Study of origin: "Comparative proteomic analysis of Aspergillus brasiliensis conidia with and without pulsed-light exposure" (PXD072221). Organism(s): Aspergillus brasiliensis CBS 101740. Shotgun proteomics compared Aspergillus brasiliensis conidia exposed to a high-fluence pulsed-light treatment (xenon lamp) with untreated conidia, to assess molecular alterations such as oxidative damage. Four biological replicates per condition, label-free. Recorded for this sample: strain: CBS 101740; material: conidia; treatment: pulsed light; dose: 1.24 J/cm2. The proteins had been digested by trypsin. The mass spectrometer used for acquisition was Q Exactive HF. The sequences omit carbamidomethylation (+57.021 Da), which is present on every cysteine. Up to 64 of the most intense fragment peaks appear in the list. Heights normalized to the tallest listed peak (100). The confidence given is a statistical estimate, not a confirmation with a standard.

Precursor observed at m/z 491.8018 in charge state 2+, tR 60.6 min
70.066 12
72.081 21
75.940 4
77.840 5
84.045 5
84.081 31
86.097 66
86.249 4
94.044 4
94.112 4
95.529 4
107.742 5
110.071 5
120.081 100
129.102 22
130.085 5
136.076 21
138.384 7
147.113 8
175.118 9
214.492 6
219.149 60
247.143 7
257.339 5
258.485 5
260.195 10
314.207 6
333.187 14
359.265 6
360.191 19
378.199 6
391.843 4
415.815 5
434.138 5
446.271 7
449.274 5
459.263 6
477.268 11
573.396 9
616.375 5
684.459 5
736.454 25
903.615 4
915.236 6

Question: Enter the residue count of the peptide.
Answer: Residues: 8.

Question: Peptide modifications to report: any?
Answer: Nope.

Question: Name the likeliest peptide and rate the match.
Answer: FVYTLVLK 0.99

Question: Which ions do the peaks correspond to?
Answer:
72.081  immonium V
84.081  immonium K-NH3
86.097  immonium L/I
120.081  immonium F
129.102  y1-H2O
130.085  y1-NH3
136.076  immonium Y
147.113  y1
219.149  a2
247.143  b2
260.195  y2
314.207  internal-TLV
359.265  y3
360.191  internal-YTL-H2O
378.199  internal-YTL
477.268  internal-VYTL
573.396  y5
736.454  y6

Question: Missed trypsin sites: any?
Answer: None present.

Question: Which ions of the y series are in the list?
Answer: y1, y2, y3, y5 and y6.